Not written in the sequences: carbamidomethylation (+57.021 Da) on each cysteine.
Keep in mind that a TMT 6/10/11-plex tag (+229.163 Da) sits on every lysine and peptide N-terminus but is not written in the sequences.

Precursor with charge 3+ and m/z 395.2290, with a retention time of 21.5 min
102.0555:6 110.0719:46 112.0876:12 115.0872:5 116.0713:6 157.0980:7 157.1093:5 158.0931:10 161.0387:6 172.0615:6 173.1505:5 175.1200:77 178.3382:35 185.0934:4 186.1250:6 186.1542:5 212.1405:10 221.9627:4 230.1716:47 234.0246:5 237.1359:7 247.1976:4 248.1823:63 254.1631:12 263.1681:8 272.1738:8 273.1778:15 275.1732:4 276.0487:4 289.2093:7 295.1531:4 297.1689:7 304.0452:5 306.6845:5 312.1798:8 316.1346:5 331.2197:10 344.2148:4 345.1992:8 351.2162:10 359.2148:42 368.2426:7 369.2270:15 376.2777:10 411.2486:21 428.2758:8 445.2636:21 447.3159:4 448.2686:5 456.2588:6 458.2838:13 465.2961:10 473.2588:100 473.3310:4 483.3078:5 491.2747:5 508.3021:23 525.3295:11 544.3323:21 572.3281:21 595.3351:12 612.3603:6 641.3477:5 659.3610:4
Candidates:
- ENVSPPRR - 99%
Mods: only the fixed ones
Monoisotopic mass: 1182.6672 Da
Intensity explained: 58%
Precursor neutral mass: 1182.665 Da
Cleavage: one end was not made by the enzyme
Order taken from the database: none
Peak annotations: y1 (175.1200); y2 (331.2197); y3 (428.2758); y4 (525.3295); y4(2+) (263.1681); y5 (612.3603); y5(2+) (306.6845); b1 (359.2148); b2 (473.2588); b3 (572.3281); b4 (659.3610); y1-H2O (157.1093); y1-NH3 (158.0931); y3-NH3 (411.2486); y4-NH3 (508.3021); y5-NH3 (595.3351); b4-H2O (641.3477); a2 (445.2636); a3 (544.3323); int(SP-CO) (157.0980); int(SP) (185.0934); int(PR) (254.1631); int(PPR) (351.2162); imm. E (102.0555); imm. R-NH3 (112.0876); intact tag (230.1716)

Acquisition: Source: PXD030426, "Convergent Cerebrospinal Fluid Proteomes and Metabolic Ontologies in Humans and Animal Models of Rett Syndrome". Species in the dataset: Homo sapiens and Rattus norvegicus. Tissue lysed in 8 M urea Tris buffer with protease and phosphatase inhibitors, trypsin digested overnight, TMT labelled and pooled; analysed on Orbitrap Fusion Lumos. The proteins were cleaved with trypsin. Recorded with HCD fragmentation (instrument: Orbitrap Fusion Lumos).